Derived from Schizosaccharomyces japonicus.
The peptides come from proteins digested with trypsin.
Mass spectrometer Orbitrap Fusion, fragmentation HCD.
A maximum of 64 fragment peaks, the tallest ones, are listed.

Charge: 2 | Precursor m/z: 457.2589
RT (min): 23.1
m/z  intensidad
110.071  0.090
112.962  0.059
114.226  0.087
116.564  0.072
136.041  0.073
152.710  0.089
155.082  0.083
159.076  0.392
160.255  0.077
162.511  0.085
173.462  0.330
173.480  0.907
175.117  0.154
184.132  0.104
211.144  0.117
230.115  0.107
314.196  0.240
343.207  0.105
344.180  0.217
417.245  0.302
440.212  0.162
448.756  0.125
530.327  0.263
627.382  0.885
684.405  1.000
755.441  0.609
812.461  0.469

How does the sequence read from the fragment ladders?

Neutral precursor mass: 912.503 Da, from m/z 457.2589 at charge 2+.

Start at 19.018 (water plus a proton) and follow the y series from the C-terminus:
y1 175.117: +156.099 = R
y3 417.245: +242.128 = maybe E + L/I, or K + N; order not shown
y4 530.327: +113.082 = L/I
y5 627.382: +97.055 = P
y6 684.405: +57.023 = G
y7 755.441: +71.036 = A
y8 812.461: +57.020 = G
From the last y ion to the whole peptide (MH+): 101.05 = T

b ladder from the N-terminus, baseline proton = 1.007:
b2 159.076: +158.069 = maybe A + S, or G + T; order not shown
b3 230.115: +71.039 = A

Combined: TGAGPL[242.128]R. These steps give only the mass of each gap. L is written for L/I.

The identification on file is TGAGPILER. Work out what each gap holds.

- LE: calculated 242.127, observed 242.128
Its calculated mass is 912.503 Da, and the precursor gives 912.503.

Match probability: 0.99
Assignments: {"y6": 684.41, "y5": 627.38, "y7": 755.44, "y8": 812.46, "b2": 159.08, "y3": 417.25, "y4": 530.33, "y5++": 314.20, "y1": 175.12, "internal-PI": 211.14, "b3": 230.12, "internal-GP": 155.08}